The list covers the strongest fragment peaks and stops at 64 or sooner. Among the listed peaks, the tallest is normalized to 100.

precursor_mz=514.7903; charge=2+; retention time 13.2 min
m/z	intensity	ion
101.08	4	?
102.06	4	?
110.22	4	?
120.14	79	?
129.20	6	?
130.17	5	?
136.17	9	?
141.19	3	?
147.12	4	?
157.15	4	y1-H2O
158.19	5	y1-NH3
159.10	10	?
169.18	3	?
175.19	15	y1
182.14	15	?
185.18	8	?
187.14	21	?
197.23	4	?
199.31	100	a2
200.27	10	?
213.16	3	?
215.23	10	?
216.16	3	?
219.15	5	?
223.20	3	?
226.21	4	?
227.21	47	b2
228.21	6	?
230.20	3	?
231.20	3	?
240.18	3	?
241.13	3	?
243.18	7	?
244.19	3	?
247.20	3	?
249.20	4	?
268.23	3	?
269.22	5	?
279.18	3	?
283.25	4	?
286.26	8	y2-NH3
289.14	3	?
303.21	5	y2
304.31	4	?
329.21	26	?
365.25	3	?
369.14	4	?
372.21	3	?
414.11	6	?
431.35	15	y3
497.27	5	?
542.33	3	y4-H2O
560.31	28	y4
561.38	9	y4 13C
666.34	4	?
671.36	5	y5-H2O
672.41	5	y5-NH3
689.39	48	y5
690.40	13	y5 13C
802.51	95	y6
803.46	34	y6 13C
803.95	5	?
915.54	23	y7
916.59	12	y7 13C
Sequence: ILLEEQQR
ID confidence: firm
Other candidates: none in contention
Mods: none | Monoisotopic mass: 1027.5662 Da | Precursor mass error: -0.2 ppm | Protein match: Presequence protease, mitochondrial (413657, A0A7M7H675) | Measured neutral mass: 1027.566 Da

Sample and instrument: The origin of the sample is Apis mellifera. Recorded for this sample: material: hemocytes; extract: cell-surface tryptic shaving peptides. The protein sample was treated with trypsin for digestion. The mass spectrometer used was Orbitrap Exploris 240, with HCD as the fragmentation method. Fragment masses are of low resolution, good to about 0.5 m/z.